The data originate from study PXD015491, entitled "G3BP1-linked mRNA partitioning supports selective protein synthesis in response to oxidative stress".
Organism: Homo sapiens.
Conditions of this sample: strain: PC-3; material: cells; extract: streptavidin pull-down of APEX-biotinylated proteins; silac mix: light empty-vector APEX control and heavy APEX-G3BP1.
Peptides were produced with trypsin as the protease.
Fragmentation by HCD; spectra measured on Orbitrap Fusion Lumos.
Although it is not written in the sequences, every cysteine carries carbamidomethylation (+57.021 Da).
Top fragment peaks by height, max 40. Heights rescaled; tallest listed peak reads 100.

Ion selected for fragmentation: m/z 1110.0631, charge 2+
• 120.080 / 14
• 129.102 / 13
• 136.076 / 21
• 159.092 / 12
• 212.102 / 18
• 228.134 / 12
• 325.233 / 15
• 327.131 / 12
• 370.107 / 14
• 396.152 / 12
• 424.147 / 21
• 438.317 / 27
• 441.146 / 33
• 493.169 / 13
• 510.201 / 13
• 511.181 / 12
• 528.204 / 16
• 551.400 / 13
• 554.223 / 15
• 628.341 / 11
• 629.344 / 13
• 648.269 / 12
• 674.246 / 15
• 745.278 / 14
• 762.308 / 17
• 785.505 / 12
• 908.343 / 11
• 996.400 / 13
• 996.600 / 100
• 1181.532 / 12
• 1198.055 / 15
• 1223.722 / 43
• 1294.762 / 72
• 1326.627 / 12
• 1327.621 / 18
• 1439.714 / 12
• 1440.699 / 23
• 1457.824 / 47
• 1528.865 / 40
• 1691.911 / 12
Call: NPDGGSYAYAINPNSFILGLK[Label:13C(6)15N(2)] - almost certain, 99%
Mods: a heavy SILAC label on K21 | Elemental formula: C95[13C]6H151N23[15N]2O31 | Theoretical neutral mass: 2218.1150 Da | Precursor mass error: -1.5 ppm | Intensity explained: 71% | Bond coverage: 12 of 20 | Organism: Homo sapiens | Measured neutral mass: 2218.112 Da
Annotation:
• 120.080 / 14 imm(F)
• 129.102 / 13 ?
• 136.076 / 21 imm(Y)
• 159.092 / 12 ?
• 212.102 / 18 b2+
• 228.134 / 12 int. IN
• 325.233 / 15 y3+
• 327.131 / 12 b3+
• 370.107 / 14 ?
• 396.152 / 12 ?
• 424.147 / 21 b5-NH3+
• 438.317 / 27 y4+
• 441.146 / 33 ?
• 493.169 / 13 ?
• 510.201 / 13 b6-H2O+
• 511.181 / 12 b6-NH3+
• 528.204 / 16 b6+
• 551.400 / 13 y5+
• 554.223 / 15 ?
• 628.341 / 11 ?
• 629.344 / 13 ?
• 648.269 / 12 ?
• 674.246 / 15 b7-NH3+
• 745.278 / 14 b8-NH3+
• 762.308 / 17 b8+
• 785.505 / 12 y7+
• 908.343 / 11 b9-NH3+
• 996.400 / 13 b10+
• 996.600 / 100 y9+
• 1181.532 / 12 ?
• 1198.055 / 15 ?
• 1223.722 / 43 y11+
• 1294.762 / 72 y12+
• 1326.627 / 12 ?
• 1327.621 / 18 ?
• 1439.714 / 12 ?
• 1440.699 / 23 ?
• 1457.824 / 47 y13+
• 1528.865 / 40 y14+
• 1691.911 / 12 y15+